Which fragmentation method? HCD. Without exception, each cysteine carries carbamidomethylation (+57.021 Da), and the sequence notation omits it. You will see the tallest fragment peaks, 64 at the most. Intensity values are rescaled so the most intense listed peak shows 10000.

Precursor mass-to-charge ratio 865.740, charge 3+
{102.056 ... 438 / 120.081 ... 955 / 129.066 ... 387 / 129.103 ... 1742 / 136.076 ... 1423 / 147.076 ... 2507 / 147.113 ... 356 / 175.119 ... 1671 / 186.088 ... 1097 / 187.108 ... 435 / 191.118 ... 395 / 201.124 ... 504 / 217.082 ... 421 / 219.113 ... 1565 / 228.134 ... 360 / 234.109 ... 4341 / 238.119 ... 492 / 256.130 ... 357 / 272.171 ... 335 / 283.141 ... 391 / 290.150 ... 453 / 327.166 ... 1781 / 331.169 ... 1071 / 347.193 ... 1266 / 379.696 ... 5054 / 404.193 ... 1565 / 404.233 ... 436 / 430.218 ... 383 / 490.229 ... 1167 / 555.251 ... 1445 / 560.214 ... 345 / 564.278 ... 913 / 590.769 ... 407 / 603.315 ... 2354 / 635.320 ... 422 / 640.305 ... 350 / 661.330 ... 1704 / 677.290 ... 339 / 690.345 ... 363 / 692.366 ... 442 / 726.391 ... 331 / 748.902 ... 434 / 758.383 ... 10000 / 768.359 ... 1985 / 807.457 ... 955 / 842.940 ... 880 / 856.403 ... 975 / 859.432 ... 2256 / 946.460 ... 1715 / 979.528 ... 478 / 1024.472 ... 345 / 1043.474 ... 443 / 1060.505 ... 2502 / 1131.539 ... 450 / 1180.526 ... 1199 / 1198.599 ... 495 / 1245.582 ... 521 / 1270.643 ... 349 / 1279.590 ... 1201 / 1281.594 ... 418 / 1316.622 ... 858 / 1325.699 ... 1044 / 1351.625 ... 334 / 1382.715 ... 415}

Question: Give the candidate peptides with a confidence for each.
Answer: PSAAYLSM[Oxidation]SQGAVANANSTPPPYER (prob. 99%)

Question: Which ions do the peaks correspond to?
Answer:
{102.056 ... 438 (Imm-E) / 120.081 ... 955 (unknown) / 129.066 ... 387 (internal GA) / 129.103 ... 1742 (unknown) / 136.076 ... 1423 (Imm-Y) / 147.076 ... 2507 (unknown) / 147.113 ... 356 (unknown) / 175.119 ... 1671 (y(1)) / 186.088 ... 1097 (internal QG) / 187.108 ... 435 (unknown) / 191.118 ... 395 (unknown) / 201.124 ... 504 (internal LS) / 217.082 ... 421 (unknown) / 219.113 ... 1565 (unknown) / 228.134 ... 360 (a(3)) / 234.109 ... 4341 (unknown) / 238.119 ... 492 (b(3)-18) / 256.130 ... 357 (b(3)) / 272.171 ... 335 (unknown) / 283.141 ... 391 (unknown) / 290.150 ... 453 (unknown) / 327.166 ... 1781 (b(4)) / 331.169 ... 1071 (y(5)^2) / 347.193 ... 1266 (unknown) / 379.696 ... 5054 (y(6)^2) / 404.193 ... 1565 (unknown) / 404.233 ... 436 (unknown) / 430.218 ... 383 (y(7)^2) / 490.229 ... 1167 (b(5)) / 555.251 ... 1445 (unknown) / 560.214 ... 345 (unknown) / 564.278 ... 913 (y(4)) / 590.769 ... 407 (unknown) / 603.315 ... 2354 (b(6)) / 635.320 ... 422 (unknown) / 640.305 ... 350 (unknown) / 661.330 ... 1704 (y(5)) / 677.290 ... 339 (unknown) / 690.345 ... 363 (b(7)) / 692.366 ... 442 (unknown) / 726.391 ... 331 (unknown) / 748.902 ... 434 (unknown) / 758.383 ... 10000 (y(6)) / 768.359 ... 1985 (unknown) / 807.457 ... 955 (unknown) / 842.940 ... 880 (unknown) / 856.403 ... 975 (unknown) / 859.432 ... 2256 (y(7)) / 946.460 ... 1715 (y(8)) / 979.528 ... 478 (unknown) / 1024.472 ... 345 (unknown) / 1043.474 ... 443 (y(9)-17) / 1060.505 ... 2502 (y(9)) / 1131.539 ... 450 (y(10)) / 1180.526 ... 1199 (b(12)) / 1198.599 ... 495 (unknown) / 1245.582 ... 521 (y(11)) / 1270.643 ... 349 (unknown) / 1279.590 ... 1201 (b(13)) / 1281.594 ... 418 (unknown) / 1316.622 ... 858 (y(12)) / 1325.699 ... 1044 (unknown) / 1351.625 ... 334 (unknown) / 1382.715 ... 415 (unknown)}

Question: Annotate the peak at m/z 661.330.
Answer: m/z 661.330: y(5), the last 5 residues (PPYER), charge 1+.

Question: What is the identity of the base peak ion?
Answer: The ion y(6) gives the peak at m/z 758.383; it corresponds to the last 6 residues (PPPYER), charge 1+.

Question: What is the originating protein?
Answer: RNA-binding protein 14 (RBM14, Q96PK6), residues 554 to 578.